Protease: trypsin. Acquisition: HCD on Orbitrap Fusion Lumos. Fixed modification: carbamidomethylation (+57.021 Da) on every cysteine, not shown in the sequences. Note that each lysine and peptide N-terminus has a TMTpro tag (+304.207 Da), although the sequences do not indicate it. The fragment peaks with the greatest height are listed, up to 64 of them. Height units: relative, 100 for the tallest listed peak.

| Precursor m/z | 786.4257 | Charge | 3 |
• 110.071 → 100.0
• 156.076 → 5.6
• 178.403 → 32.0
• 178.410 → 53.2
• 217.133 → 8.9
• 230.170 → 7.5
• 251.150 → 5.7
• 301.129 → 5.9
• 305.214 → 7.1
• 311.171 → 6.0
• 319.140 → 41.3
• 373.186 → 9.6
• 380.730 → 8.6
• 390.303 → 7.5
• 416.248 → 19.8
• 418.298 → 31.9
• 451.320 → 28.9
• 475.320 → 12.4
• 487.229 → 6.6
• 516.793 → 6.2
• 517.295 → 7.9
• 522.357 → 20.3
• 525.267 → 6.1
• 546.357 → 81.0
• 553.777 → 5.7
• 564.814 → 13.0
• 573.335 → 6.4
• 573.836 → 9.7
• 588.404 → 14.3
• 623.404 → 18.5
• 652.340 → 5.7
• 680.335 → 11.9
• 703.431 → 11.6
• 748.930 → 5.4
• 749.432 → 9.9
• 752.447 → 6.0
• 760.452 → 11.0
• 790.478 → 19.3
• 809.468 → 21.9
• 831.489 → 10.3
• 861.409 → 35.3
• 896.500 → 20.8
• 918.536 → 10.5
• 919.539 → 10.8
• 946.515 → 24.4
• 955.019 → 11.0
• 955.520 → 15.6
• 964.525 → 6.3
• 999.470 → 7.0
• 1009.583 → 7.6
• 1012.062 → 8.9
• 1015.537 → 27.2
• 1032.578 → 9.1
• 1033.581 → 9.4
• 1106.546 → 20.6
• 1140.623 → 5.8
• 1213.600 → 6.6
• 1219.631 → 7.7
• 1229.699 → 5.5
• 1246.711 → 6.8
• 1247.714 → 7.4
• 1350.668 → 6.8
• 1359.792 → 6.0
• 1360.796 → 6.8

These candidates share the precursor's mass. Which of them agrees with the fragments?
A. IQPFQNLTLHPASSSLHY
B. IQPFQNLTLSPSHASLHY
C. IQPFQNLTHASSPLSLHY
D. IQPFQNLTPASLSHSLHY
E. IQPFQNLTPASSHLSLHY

Answer: A
b and y ions that find a matching peak: 10 for A, 8 for B, 7 for C, 7 for D and 7 for E.

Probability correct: 99%
Identified fragments:
110.071 immonium H
251.150 int LH
301.129 y2-H2O
305.214 whole tag
319.140 y2
373.186 int QPF
390.303 a1
418.298 b1
487.229 int PFQN
546.357 b2
748.930 b10^2+
790.478 b4
861.409 y8
918.536 b5
919.539 b5 isotope
955.019 b15-NH3^2+
955.520 b15-NH3^2+ isotope
1032.578 b6
1033.581 b6 isotope
1246.711 b8
1247.714 b8 isotope
1359.792 b9
1360.796 b9 isotope